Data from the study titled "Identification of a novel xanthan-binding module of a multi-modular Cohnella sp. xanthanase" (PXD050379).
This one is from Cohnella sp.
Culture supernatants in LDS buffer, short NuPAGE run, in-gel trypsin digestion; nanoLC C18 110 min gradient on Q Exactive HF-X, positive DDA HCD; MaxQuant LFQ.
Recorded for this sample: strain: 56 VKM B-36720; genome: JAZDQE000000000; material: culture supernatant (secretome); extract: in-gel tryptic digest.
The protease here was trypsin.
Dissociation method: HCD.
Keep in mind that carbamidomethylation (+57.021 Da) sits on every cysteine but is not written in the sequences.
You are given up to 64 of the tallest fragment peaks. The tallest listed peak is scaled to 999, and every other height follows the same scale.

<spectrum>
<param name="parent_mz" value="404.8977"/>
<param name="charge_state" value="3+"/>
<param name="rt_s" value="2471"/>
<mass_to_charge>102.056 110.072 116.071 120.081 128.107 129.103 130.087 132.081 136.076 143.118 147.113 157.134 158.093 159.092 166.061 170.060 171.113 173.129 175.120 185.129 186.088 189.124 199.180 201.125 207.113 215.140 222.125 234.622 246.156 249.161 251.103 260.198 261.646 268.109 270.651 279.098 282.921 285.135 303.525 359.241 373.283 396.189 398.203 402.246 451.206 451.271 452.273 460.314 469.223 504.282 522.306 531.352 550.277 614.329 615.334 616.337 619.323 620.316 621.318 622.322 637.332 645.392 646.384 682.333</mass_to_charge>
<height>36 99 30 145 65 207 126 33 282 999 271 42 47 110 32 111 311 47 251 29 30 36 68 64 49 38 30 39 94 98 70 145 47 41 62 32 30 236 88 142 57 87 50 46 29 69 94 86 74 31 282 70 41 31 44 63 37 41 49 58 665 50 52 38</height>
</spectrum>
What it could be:
1. FHPSVNASIIK: confident, 99%
PTMs: none | Theoretical neutral mass: 1211.6663 Da | Error: +4.1 ppm | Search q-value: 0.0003 | Residues whose order the peaks leave open: F1-H2, P3-S4
Identified fragments: y1 = 147.113; b2 = 285.135; y1-H2O = 129.103; imm. F = 120.081; y2 = 260.198; y1-NH3 = 130.087; imm. H = 110.072; y4 = 460.314; b4 = 469.223; y5 = 531.352; y3 = 373.283; int(PSVN) = 398.203; y6 = 645.392; b5-H2O = 550.277; b6 = 682.333; b4-H2O = 451.206